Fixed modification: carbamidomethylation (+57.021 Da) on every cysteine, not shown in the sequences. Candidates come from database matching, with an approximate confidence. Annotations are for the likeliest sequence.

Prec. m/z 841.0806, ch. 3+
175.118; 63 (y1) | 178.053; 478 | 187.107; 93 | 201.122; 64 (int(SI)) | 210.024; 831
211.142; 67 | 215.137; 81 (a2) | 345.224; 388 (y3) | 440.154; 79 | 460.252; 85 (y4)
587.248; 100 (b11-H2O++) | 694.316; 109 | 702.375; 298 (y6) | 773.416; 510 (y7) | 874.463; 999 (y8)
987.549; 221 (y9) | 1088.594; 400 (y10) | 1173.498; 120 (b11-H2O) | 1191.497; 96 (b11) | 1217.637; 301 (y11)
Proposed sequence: LEDNDKQSSSSIETLTAEIDGLR [highly likely]
Monoisotopic mass: 2520.2191 Da
Error: +0.3 ppm
Bond coverage: 10 of 22
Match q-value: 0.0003
Residues whose order the peaks leave open: L1-S11, E18-I19, G21-L22

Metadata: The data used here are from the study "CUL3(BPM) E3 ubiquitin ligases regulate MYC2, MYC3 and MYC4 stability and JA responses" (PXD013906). Organism(s): Arabidopsis thaliana. Experimental condition: material: seedlings; genotype: 35S:GFP-BPM6 overexpression; extract: co-immunoprecipitation. The digest was prepared with trypsin. Instrument | Q Exactive.